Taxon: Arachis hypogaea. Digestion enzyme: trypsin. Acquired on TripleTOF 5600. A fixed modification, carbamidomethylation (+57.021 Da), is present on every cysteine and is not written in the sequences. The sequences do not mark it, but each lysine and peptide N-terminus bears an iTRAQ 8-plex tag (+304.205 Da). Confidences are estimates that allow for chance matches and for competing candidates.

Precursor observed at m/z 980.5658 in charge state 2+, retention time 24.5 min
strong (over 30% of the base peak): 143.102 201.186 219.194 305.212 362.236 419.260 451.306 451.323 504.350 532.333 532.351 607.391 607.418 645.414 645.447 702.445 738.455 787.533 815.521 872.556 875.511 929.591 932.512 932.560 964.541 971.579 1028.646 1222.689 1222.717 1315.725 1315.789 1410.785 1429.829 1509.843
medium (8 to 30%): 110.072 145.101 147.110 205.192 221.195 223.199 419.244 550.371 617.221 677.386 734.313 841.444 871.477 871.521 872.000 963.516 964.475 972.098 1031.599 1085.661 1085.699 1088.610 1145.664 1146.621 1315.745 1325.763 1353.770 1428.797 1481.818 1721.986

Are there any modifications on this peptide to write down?
No, there is none to report.

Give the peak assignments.
451.323 [y1+]; 550.371 [y2+]; 607.418 [y3+]; 738.455 [y4+]; 875.511 [y5+]; 932.512 [y6+]; 1031.599 [y7+]; 1088.610 [y8+]; 1145.664 [y9+]; 1315.745 [y11+]; 1428.797 [y12+]; 362.236 [b1+]; 419.260 [b2+]; 532.333 [b3+]; 645.414 [b4+]; 702.445 [b5+]; 815.521 [b6+]; 872.556 [b7+]; 929.591 [b8+]; 1028.646 [b9+]; 1085.661 [b10+]; 1222.717 [b11+]; 1353.770 [b12+]; 677.386 [b12++]; 1410.785 [b13+]; 1509.843 [b14+]; 504.350 [a3+]; 787.533 [a6+]; 1325.763 [a12+]; 971.579 [parent-H2O++]; 972.098 [parent-NH3++]; 110.072 [immonium H]; 305.212 [tag ion]

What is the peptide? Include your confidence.
GGILGLGGVGHMGVK - 0.99

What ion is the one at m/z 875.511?
m/z 875.511 corresponds to y5+, i.e. the last 5 residues (HMGVK), charge 1+.

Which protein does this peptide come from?
Putative cinnamyl alcohol dehydrogenase (Ahy_B09g099967, A0A444XVB0), residues 184 to 198 (shared; other genes: 1).